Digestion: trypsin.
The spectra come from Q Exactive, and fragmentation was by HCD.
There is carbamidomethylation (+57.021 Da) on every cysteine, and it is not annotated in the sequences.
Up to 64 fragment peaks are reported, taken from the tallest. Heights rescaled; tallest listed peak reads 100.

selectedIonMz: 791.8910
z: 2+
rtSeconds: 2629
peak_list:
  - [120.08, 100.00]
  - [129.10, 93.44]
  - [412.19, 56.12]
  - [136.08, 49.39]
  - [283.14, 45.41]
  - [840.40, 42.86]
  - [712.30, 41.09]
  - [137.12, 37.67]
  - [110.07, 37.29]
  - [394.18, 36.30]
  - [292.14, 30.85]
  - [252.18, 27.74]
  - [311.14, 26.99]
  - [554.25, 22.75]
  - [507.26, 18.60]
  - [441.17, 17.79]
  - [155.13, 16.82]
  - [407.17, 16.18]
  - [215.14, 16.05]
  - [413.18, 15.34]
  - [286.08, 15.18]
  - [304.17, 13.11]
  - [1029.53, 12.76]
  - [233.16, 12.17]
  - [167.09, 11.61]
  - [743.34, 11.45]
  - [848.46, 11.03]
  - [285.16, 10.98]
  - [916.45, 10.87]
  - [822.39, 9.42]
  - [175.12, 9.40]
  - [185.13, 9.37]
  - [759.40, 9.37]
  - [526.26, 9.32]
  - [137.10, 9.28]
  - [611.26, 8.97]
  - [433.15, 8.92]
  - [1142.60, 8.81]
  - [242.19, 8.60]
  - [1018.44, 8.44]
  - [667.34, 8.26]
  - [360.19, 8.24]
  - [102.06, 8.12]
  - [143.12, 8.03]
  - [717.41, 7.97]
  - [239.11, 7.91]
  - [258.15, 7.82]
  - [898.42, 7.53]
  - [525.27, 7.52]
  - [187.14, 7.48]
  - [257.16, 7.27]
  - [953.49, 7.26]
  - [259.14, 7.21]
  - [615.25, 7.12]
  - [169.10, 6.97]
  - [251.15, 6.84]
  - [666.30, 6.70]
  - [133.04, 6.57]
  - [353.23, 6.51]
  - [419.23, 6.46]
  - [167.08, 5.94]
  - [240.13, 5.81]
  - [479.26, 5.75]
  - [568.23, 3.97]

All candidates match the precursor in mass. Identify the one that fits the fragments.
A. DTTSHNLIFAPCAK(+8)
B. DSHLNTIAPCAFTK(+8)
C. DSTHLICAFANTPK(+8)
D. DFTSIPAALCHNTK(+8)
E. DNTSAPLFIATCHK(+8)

(C)
Compare the matched b and y ions: 1 for A, 1 for B, 11 for C, 1 for D and 1 for E.

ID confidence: 99%
Labelled peaks:
y1: 155.13
y2: 252.18
y3: 353.23
y8: 916.45
y9: 1029.53
y10: 1142.60
b4: 441.17
b5: 554.25
b6: 667.34
b8: 898.42
b12++: 666.30
y1-H2O: 137.12
a5: 526.26
immonium H: 110.07
immonium F: 120.08
immonium C(cam): 133.04